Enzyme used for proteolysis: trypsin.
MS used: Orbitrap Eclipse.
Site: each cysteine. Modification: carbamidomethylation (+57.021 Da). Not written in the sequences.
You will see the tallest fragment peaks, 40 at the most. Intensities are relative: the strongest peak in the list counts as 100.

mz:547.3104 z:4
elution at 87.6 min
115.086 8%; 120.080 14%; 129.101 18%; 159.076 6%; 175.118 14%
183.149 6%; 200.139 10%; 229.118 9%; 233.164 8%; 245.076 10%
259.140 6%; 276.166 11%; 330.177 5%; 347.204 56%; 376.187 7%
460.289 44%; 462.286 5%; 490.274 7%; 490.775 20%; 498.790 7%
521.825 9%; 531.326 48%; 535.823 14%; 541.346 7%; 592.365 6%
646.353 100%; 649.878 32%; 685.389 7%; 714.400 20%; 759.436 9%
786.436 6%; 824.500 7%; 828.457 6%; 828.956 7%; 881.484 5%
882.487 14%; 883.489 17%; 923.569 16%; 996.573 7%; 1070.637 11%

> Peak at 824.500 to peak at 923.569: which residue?
A residue mass of 99.068, that of valine (V), matches the observed gap of 99.069.

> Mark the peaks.
| m/z | ion |
|---|---|
| 175.118 | y1 +R |
| 276.166 | y2 +T |
| 347.204 | y3 +A |
| 460.289 | y4 +L |
| 531.326 | y5 +A |
| 646.353 | y6 +D |
| 759.436 | y7 +I |
| 200.139 | b2 +AK |
| 541.346 | b5 +VNK |
| 824.500 | b8 +PSV |
| 923.569 | b9 +V |
| 462.286 | b9(2+) |
| 1070.637 | b10 +F |
| 535.823 | b10(2+) |
| 592.365 | b11(2+) +I |
| 649.878 | b12(2+) +D |
| 714.400 | b13(2+) +E |
| 828.457 | b15(2+) +ID |
| 259.140 | y2-NH3 |
| 330.177 | y3-NH3 |
| 229.118 | internal ID |
| 245.076 | internal DE |
| 376.187 | internal FID |
| 120.080 | immonium F |
| 828.956 | b15(2+)+i |

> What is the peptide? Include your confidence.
{"AKVNKPSVVFIDEIDALATR": 0.99}

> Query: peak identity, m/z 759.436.
The identity of the m/z 759.436 peak is y7: the last 7 residues (IDALATR), charge 1+.